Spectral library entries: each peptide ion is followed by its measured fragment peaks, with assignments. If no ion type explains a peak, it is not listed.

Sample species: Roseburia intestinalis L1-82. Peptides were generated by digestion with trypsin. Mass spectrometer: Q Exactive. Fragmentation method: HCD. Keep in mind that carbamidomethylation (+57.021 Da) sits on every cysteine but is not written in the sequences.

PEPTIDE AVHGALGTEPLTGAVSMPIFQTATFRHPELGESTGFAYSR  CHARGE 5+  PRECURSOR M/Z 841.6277
294.181/0.149 int(PLT-H2O); 308.171/0.156 b3; 312.191/0.207 int(PLT)
315.166/0.078 int(GAVS); 329.181/0.066 int(TGAV); 365.193/0.099 b4
409.711/0.115 b9-H2O++; 418.716/0.064 b9++; 436.230/0.272 b5
440.250/0.065 int(PLTGA); 458.237/0.181 b10-H2O++; 467.243/0.202 b10++
521.317/0.055 a6; 549.314/0.247 b6; 574.309/0.093 b12++
593.814/0.099 b13-H2O++; 606.335/0.158 b7; 689.372/0.203 b8-H2O
700.340/0.069 y6; 707.333/0.112 y13++; 707.384/0.141 b8
801.389/0.114 y7; 808.430/0.061 a9; 818.415/0.345 b9-H2O
836.425/0.839 b9; 871.434/0.444 y23+++; 888.419/0.116 y8
915.113/0.094 y24+++; 944.126/0.137 y25+++; 977.148/0.089 y26+++
1013.491/0.160 y18++; 1019.832/0.086 y28+++; 1020.168/0.219 y28+++ isotope
1046.563/0.149 b11; 1053.516/0.110 y29+++; 1064.015/0.261 y19++
1074.483/0.121 y10; 1119.537/0.070 y20-NH3++; 1128.045/0.194 y20++
1187.567/0.103 y11; 1201.577/0.317 y21++; 1258.121/0.090 y22++
1298.141/0.092 y23-NH3++; 1306.648/1.000 y23++; 1372.168/0.106 y24++
1413.663/0.103 y13; 1415.682/0.251 y25++
Assignment confidence: 99%

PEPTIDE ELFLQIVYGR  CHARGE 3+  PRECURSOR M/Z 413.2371
86.097/1.000 imm L/I; 101.071/0.202 imm Q; 102.055/0.027 a1
112.087/0.040 imm R-NH3; 120.081/0.651 imm F; 136.076/0.249 imm Y
158.092/0.093 y1-NH3; 175.119/0.276 y1; 185.165/0.047 int(IV-CO)
213.160/0.034 int(IV); 214.155/0.033 int(LQ-CO); 215.114/0.087 y2-NH3
215.139/0.161 a2; 221.092/0.045 int(YG); 225.123/0.066 b2-H2O
232.140/0.171 y2; 233.165/0.181 int(LF-CO); 235.144/0.060 int(VY-CO)
242.150/0.126 int(LQ); 243.134/0.197 b2; 261.159/0.090 int(LF)
263.139/0.027 int(VY); 355.234/0.024 int(LQI); 372.191/0.157 b3-H2O
378.177/0.099 y3-NH3; 389.218/0.080 int(FLQ); 390.202/0.127 b3
395.203/0.702 y3; 477.246/0.023 y4-NH3; 485.275/0.053 b4-H2O
494.272/0.393 y4; 503.286/0.041 b4; 607.356/0.150 y5
718.386/0.038 y6-NH3; 735.414/0.031 y6
Assignment confidence: 99%

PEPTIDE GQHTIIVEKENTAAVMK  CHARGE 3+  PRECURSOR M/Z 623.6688
129.102/1.000 y1-H2O; 130.086/0.289 y1-NH3; 147.113/0.414 y1
169.061/0.142 b2-NH3; 186.087/0.123 b2; 278.153/0.413 y2
305.136/0.277 b3-H2O; 323.146/0.161 b3; 358.171/0.075 int(NTAA)
377.221/0.078 y3; 406.184/0.107 b4-H2O; 424.194/0.189 b4
448.259/0.104 y4; 496.266/0.099 y9++; 519.264/0.127 b5-H2O
519.298/0.070 y5; 537.278/0.151 b5; 561.975/0.065 y15+++
620.343/0.072 y6; 632.350/0.075 b6-H2O; 650.363/0.134 b6
734.386/0.164 y7; 749.433/0.112 b7; 842.458/0.067 y15++
863.430/0.177 y8; 991.523/0.076 y9; 1120.568/0.089 y10
Assignment confidence: 99%

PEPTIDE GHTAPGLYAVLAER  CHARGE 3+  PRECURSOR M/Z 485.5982
110.071/0.041 imm H; 112.087/0.014 imm R-NH3; 136.076/1.000 imm Y
143.118/0.083 int(GL-CO); 155.081/0.022 int(PG); 157.133/0.016 int(LA-CO)
158.092/0.038 y1-NH3; 167.092/0.020 a2; 171.112/0.043 int(GL)
173.092/0.022 int(TA); 175.119/0.240 y1; 185.128/0.028 int(LA)
185.165/0.053 int(VL-CO); 195.087/0.084 b2; 201.087/0.031 int(AE)
207.113/0.066 int(YA-CO); 213.160/0.027 int(VL); 226.118/0.013 int(APG)
235.107/0.066 int(YA); 268.165/0.014 int(PGL); 278.124/0.044 b3-H2O
284.196/0.022 int(AVL); 287.134/0.040 y2-NH3; 296.135/0.059 b3
304.161/0.045 y2; 317.669/0.020 b7++; 334.176/0.013 int(GLY)
349.161/0.069 b4-H2O; 358.172/0.050 y3-NH3; 367.172/0.081 b4
375.198/0.255 y3; 390.195/0.014 b8-H2O++; 399.200/0.041 b8++
434.718/0.016 b9++; 471.255/0.022 y4-NH3; 488.282/0.408 y4
503.236/0.035 b6-H2O; 521.246/0.083 b6; 587.350/0.285 y5
606.335/0.047 a7; 616.319/0.102 b7-H2O; 634.330/0.258 b7
658.387/0.268 y6; 779.382/0.027 b8-H2O; 797.392/0.076 b8
821.450/0.076 y7; 850.419/0.019 b9-H2O; 868.429/0.070 b9
967.498/0.013 b10
Assignment confidence: 99%

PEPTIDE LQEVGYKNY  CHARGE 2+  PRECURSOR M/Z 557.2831
84.045/0.063 imm E-H2O; 84.081/0.253 imm K-NH3; 86.097/1.000 imm L/I
87.056/0.027 imm N; 101.071/0.027 imm Q; 102.055/0.047 imm E
136.076/0.286 imm Y; 182.081/0.064 y1; 201.123/0.171 int(EV-CO)
214.155/0.030 a2; 225.123/0.142 b2-NH3; 229.118/0.022 int(EV)
242.150/0.307 b2; 258.108/0.050 int(QE); 279.097/0.033 y2-NH3
286.140/0.038 int(EVG); 292.165/0.063 int(YK); 296.124/0.044 y2
349.187/0.027 int(GYK); 371.192/0.098 b3; 407.192/0.023 y3-NH3
424.219/0.104 y3; 449.202/0.020 int(EVGY); 463.229/0.041 int(GYKN)
491.734/0.032 y8-H2O++; 627.277/0.027 y5-NH3; 644.303/0.059 y5
743.372/0.040 y6; 854.403/0.031 y7-H2O; 855.395/0.030 y7-NH3
872.414/0.054 y7
Assignment confidence: 99%

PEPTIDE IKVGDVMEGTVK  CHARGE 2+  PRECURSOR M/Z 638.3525
101.108/0.013 imm K; 102.055/0.023 imm E; 129.102/1.000 y1-H2O
130.086/0.061 y1-NH3; 147.113/0.079 y1; 157.097/0.015 int(VG)
225.159/0.016 b2-NH3; 228.170/0.014 y2-H2O; 242.186/0.115 b2
246.181/0.018 y2; 258.145/0.013 int(GTV); 272.124/0.019 int(VGD)
323.244/0.015 b3-H2O; 341.254/0.060 b3; 347.228/0.014 y3
404.250/0.052 y4; 533.293/0.028 y5; 573.298/0.011 y11-NH3++
581.810/0.089 y11++; 664.332/0.029 y6; 763.401/0.034 y7
878.428/0.013 y8; 917.441/0.017 y9-H2O; 935.449/0.146 y9
1016.507/0.019 y10-H2O; 1034.517/0.231 y10
Assignment confidence: 99%